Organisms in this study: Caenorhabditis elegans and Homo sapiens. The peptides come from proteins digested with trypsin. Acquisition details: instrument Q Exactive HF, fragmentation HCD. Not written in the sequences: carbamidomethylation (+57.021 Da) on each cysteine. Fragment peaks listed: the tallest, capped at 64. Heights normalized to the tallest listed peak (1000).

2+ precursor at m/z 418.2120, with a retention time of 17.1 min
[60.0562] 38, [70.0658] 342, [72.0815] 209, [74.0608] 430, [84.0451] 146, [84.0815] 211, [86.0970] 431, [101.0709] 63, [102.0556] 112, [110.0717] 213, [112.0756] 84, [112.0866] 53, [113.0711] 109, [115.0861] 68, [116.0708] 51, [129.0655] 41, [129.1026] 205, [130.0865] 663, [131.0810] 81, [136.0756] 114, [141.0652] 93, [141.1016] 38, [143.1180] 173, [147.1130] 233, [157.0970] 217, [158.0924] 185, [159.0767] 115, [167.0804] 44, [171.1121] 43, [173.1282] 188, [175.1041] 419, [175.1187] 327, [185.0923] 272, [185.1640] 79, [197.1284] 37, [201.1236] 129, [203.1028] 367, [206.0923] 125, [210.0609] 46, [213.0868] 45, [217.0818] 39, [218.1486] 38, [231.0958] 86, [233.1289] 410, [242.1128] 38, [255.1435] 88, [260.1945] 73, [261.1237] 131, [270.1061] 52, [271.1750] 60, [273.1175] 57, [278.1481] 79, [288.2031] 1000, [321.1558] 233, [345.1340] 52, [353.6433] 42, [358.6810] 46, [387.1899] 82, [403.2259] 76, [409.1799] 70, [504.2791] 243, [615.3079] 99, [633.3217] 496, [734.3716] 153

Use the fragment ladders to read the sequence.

The precursor, m/z 418.2120 with charge state 2+, has neutral mass 834.409 Da.

Reading the y ions from the C-terminus, with water plus a proton (19.018) as the start:
y1 175.1187: +156.1009 = R
y2 288.2031: +113.0844 = L/I
y3 403.2259: +115.0228 = D
y4 504.2791: +101.0532 = T
y5 633.3217: +129.0426 = E
y6 734.3716: +101.0499 = T
Beyond the last y ion, up to the whole peptide (MH+): 101.05 = T

The peptide TTETDLR is the match, with a theoretical mass of 834.408 Da. The masses do not tell L from I, so that choice is not read from the ladders.

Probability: 99%
Fragment ions: 74.0608 (a1), 84.0451 (immonium E-H2O), 86.0970 (immonium L/I), 102.0556 (immonium E), 112.0866 (immonium R-NH3), 158.0924 (y1-NH3), 175.1187 (y1), 185.0923 (b2-H2O), 203.1028 (b2), 271.1750 (y2-NH3), 288.2031 (y2), 358.6810 (y6-H2O^2), 403.2259 (y3), 504.2791 (y4), 615.3079 (y5-H2O), 633.3217 (y5), 734.3716 (y6)